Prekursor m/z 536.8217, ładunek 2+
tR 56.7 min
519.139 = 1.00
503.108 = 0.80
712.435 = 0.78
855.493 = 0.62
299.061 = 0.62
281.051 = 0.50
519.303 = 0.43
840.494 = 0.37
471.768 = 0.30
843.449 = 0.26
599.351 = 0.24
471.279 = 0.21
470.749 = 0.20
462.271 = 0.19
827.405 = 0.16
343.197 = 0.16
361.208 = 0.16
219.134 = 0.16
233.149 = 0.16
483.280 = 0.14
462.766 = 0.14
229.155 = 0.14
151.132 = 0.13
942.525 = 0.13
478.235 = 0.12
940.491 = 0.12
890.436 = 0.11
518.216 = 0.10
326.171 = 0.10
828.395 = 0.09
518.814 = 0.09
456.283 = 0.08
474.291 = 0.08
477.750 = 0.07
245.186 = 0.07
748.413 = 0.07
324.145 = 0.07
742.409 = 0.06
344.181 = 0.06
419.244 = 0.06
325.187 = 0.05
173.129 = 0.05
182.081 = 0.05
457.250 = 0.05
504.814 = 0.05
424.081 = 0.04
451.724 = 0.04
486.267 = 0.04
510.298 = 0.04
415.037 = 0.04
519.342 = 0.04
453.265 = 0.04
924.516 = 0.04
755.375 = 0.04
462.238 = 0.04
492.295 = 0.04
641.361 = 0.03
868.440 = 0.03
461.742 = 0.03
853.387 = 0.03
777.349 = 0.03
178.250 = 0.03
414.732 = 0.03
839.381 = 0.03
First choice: TRDLLIQTI - 99%
Source protein: tRNA (cytosine(38)-C(5))-methyltransferase (TRDMT1, O14717) | Residues: 129-137 | Organism: Homo sapiens
Interpreted peaks: 233.149: y2 | 343.197: y3-18 | 344.181: y3-17 | 361.208: y3 | 456.283: y4-18 | 462.271: b8-18(2+) | 471.279: b8(2+) | 474.291: y4 | 486.267: b4 | 599.351: b5 | 712.435: b6 | 840.494: b7 | 924.516: b8-17

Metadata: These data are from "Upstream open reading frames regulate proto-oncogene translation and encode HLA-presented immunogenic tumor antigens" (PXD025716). Organism: Homo sapiens. Sample details: material: CD34-enriched hematopoietic progenitor cells from mobilized blood; clinical group: benign (no hematological malignancy); extract: HLA class I peptides (W6/32 immunoaffinity); method: nano-LC-MS/MS, Orbitrap Fusion Lumos, CID, positive. Digestion protocol: none (no protease). Fragmented by CID.